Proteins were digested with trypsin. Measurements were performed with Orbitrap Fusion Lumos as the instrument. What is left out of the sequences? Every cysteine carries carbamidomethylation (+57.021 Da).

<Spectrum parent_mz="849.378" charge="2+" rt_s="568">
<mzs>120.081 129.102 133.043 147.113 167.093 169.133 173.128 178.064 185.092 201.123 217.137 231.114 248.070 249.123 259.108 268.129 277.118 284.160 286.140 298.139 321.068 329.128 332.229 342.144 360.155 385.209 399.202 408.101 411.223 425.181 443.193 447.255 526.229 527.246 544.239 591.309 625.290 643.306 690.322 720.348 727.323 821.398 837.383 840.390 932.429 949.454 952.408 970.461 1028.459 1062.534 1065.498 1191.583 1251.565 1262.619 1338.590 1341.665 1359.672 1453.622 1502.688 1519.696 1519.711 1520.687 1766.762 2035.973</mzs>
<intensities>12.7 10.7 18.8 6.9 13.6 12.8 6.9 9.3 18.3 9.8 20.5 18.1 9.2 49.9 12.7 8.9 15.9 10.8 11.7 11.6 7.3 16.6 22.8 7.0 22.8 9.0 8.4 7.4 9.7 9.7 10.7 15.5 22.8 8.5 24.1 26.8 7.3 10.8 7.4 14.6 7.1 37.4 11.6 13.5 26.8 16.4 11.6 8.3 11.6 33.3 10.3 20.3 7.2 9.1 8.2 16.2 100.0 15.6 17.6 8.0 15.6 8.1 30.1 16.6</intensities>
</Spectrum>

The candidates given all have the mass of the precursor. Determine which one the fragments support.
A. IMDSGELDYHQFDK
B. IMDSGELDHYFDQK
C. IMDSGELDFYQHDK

C; IMDSGELDFYQHDK. Matched b and y fragment ions: 9 for A, 9 for B and 11 for C.

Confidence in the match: 99%
Fragment matches: 120.081 is F immonium, 129.102 is y1-H2O, 147.113 is y1, 217.137 is a2, 342.144 is b3-H2O, 360.155 is b3, 399.202 is y3, 690.322 is y5, 727.323 is y12²⁺, 837.383 is y6, 952.408 is y7, 1065.498 is y8, 1251.565 is y10, 1338.590 is y11, 1453.622 is y12